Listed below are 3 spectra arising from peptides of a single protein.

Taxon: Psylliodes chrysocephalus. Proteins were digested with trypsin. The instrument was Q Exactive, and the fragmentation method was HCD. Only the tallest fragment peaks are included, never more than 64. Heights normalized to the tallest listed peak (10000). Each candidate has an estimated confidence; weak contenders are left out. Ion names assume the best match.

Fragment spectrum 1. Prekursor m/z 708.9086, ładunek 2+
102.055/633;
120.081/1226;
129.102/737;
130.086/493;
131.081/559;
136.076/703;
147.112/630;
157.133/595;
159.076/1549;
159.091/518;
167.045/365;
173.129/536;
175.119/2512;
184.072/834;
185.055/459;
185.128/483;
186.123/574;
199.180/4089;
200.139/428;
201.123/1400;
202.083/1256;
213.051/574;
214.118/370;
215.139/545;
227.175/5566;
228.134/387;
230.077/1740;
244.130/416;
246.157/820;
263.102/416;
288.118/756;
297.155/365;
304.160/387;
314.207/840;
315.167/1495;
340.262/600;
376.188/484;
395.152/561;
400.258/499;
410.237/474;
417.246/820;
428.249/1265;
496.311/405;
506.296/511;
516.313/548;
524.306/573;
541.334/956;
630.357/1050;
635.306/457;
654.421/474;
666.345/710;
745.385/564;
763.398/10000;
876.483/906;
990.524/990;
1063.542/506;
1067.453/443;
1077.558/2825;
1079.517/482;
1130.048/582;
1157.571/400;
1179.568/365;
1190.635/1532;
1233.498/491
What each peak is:
m/z 129.102: y1-H2O+
m/z 130.086: y1-NH3+
m/z 131.081: AS-CO internal
m/z 136.076: Imm-Y
m/z 147.112: y1+
m/z 159.076: AS internal
m/z 173.129: IS-CO internal
m/z 184.072: SN-H2O internal
m/z 199.180: a2+
m/z 200.139: NL-CO internal
m/z 201.123: IS internal
m/z 202.083: SN internal
m/z 227.175: b2+
m/z 228.134: NL internal
m/z 297.155: ISN-H2O internal
m/z 314.207: LIS internal
m/z 315.167: ISN internal
m/z 340.262: b3+
m/z 428.249: LISN internal
m/z 524.306: b5-NH3+
m/z 541.334: b5+
m/z 654.421: b6+
m/z 666.345: y6+
m/z 745.385: y7-H2O+
m/z 763.398: y7+
m/z 876.483: y8+
m/z 990.524: y9+
m/z 1077.558: y10+
m/z 1190.635: y11+
Peptide call: ILISNLPPTASYK [99%]

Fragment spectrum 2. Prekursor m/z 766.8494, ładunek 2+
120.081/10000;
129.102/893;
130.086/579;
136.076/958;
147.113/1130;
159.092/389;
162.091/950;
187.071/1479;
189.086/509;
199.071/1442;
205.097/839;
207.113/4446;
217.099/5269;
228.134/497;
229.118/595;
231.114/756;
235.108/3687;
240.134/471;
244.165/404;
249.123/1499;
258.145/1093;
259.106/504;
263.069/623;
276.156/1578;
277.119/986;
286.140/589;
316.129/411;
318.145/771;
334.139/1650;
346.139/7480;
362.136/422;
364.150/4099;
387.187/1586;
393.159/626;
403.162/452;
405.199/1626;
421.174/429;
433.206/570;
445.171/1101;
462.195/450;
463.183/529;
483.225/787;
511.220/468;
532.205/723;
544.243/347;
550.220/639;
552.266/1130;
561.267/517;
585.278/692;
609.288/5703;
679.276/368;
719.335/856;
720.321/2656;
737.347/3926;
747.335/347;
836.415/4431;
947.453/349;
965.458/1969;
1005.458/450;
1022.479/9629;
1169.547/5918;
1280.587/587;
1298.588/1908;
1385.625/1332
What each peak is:
m/z 120.081: Imm-F
m/z 129.102: y1-H2O+
m/z 130.086: y1-NH3+
m/z 147.113: y1+
m/z 187.071: GE internal
m/z 205.097: FG internal
m/z 207.113: a2+
m/z 217.099: b2-H2O+
m/z 228.134: VQ internal
m/z 229.118: EV internal
m/z 235.108: b2+
m/z 249.123: EF-CO internal
m/z 258.145: y2-H2O+
m/z 259.106: EF-H2O internal
m/z 276.156: y2+
m/z 277.119: EF internal
m/z 286.140: GEV internal
m/z 316.129: EFG-H2O internal
m/z 334.139: EFG internal
m/z 346.139: b3-H2O+
m/z 364.150: b3+
m/z 387.187: y3-H2O+
m/z 405.199: y3+
m/z 421.174: SEFG internal
m/z 433.206: FGEV internal
m/z 462.195: QGFE internal
m/z 463.183: EFGE internal
m/z 483.225: a4+
m/z 511.220: b4+
m/z 552.266: y4+
m/z 585.278: y10++
m/z 609.288: y5+
m/z 679.276: b6-H2O+
m/z 719.335: y6-H2O+
m/z 720.321: y6-NH3+
m/z 737.347: y6+
m/z 836.415: y7+
m/z 947.453: y8-H2O+
m/z 965.458: y8+
m/z 1005.458: y9-NH3+
m/z 1022.479: y9+
m/z 1169.547: y10+
m/z 1280.587: y11-H2O+
m/z 1298.588: y11+
m/z 1385.625: y12+
Peptide call: FSEFGEVQGFEEK [99%]

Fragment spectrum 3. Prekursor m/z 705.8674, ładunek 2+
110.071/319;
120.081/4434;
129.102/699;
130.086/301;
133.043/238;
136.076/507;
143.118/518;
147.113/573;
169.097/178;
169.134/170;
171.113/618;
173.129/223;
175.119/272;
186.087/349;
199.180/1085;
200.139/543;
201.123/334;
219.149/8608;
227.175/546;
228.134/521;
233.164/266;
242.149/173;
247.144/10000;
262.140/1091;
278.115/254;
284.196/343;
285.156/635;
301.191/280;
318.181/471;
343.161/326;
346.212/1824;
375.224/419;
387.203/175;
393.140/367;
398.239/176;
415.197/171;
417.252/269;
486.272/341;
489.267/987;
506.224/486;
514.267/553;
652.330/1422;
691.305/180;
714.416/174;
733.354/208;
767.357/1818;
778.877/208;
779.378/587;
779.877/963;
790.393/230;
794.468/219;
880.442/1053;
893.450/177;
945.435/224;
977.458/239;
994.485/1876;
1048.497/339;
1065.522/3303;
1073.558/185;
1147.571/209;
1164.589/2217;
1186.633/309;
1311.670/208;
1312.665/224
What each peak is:
m/z 120.081: Imm-F
m/z 129.102: y1-H2O+
m/z 130.086: y1-NH3+
m/z 136.076: Imm-Y
m/z 143.118: VA-CO internal
m/z 147.113: y1+
m/z 171.113: VA internal
m/z 186.087: AN internal
m/z 200.139: NL-CO internal
m/z 219.149: a2+
m/z 228.134: NL internal
m/z 247.144: b2+
m/z 262.140: y2+
m/z 278.115: YN internal
m/z 285.156: VAN internal
m/z 318.181: FVA internal
m/z 343.161: NLD internal
m/z 346.212: b3+
m/z 375.224: y3+
m/z 393.140: DYN internal
m/z 398.239: VANL internal
m/z 417.252: b4+
m/z 489.267: y4+
m/z 506.224: NLDY internal
m/z 514.267: b5-NH3+
m/z 652.330: y5+
m/z 767.357: y6+
m/z 880.442: y7+
m/z 977.458: y8-NH3+
m/z 994.485: y8+
m/z 1048.497: y9-NH3+
m/z 1065.522: y9+
m/z 1147.571: y10-NH3+
m/z 1164.589: y10+
m/z 1311.670: y11+
m/z 1312.665: y11+ isotope
Peptide call: VFVANLDYNIDK [99%]

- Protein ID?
  RRM domain-containing protein (PSYICH_LOCUS10482, A0A9P0D3M1).

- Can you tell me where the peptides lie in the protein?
  VFVANLDYNIDK (199-210), ILISNLPPTASYK (487-499), FSEFGEVQGFEEK (505-517).

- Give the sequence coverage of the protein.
  The coverage comes to 38 of 555 residues, or 7%.